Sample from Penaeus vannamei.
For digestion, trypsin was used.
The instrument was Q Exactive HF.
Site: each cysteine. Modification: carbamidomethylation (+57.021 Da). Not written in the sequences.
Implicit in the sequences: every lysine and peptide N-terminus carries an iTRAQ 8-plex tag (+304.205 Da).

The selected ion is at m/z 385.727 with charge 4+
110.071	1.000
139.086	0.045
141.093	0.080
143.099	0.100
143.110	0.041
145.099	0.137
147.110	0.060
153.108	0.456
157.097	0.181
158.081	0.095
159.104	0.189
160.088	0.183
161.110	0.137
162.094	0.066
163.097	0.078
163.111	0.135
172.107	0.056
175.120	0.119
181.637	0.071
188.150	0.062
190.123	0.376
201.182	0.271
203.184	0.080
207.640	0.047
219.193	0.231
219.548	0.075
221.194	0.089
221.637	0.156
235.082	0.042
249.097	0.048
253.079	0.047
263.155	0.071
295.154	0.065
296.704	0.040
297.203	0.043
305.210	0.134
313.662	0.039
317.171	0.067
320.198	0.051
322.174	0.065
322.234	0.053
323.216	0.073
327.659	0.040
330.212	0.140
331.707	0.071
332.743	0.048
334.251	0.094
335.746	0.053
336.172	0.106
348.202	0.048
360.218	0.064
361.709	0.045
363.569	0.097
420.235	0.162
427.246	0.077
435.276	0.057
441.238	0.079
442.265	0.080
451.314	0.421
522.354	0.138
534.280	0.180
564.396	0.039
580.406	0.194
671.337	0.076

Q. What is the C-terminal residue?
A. Lysine, K.

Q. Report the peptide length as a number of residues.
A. Residues: 8.

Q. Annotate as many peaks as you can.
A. 451.31 (y1 +K), 522.35 (y2 +A), 330.21 (y3++ +H), 435.28 (y5++ +PL), 420.24 (b1 +D), 534.28 (b2 +N), 671.34 (b3 +H), 336.17 (b3++), 441.24 (b5++ +PL), 327.66 (b3-NH3++), 348.20 (internal HPL), 110.07 (imm(H)), 305.21 (whole tag)

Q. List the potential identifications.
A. DNHPLHAK
Confidence in the match: firm

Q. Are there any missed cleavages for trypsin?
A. It has none.

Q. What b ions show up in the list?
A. b1, b2, b3 and b5.